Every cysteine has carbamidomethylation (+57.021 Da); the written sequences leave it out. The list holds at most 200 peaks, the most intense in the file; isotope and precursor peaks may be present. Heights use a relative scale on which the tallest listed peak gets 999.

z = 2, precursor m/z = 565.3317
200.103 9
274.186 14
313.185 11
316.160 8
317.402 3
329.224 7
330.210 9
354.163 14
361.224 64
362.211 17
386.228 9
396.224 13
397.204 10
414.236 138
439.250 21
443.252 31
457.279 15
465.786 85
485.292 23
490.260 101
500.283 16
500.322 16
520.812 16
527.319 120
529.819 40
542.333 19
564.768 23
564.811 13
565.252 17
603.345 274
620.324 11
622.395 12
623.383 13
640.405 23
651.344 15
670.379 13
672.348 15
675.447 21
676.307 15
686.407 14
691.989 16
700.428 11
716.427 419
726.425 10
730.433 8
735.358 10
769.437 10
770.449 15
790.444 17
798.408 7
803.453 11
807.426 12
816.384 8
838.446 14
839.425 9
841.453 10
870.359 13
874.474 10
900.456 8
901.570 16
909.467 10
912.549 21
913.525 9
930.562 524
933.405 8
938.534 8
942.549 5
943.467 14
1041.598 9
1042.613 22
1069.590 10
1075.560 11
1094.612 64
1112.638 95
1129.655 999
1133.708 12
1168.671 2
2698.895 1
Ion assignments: 200.103 b(2), 274.186 y(2), 361.224 y(3), 396.224 b(3)-18, 397.204 b(3)-17, 414.236 b(3), 443.252 int LLES, 457.279 y(7)-17^2, 465.786 y(7)^2, 490.260 y(4), 520.812 y(8)-18^2, 527.319 b(4), 529.819 y(8)^2, 603.345 y(5), 622.395 b(5)-18, 623.383 b(5)-17, 640.405 b(5), 716.427 y(6), 769.437 b(6), 912.549 y(7)-18, 913.525 y(7)-17, 930.562 y(7), 938.534 b(8)-17, 1041.598 y(8)-17, 1129.655 precursor
Sequence: AQK[+86.0368]LLESVR
Posterior probability: 90%
Other possibilities: none in contention
Molecular formula: C49H88N14O16 | Precursor error: -1.3 ppm | Bonds covered: 7 of 8 | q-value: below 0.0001 | Protein match: Laminin subunit alpha-5 (Lama5, Q61001) | Protein's organism: Mus musculus

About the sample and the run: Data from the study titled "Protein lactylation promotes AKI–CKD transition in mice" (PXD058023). Organism: Mus musculus. The sample: material: kidney. Cleaved with trypsin. MS instrument: timsTOF Pro. Peaks come from MaxQuant's processed lists, in which most multiply charged fragments are given as 1+.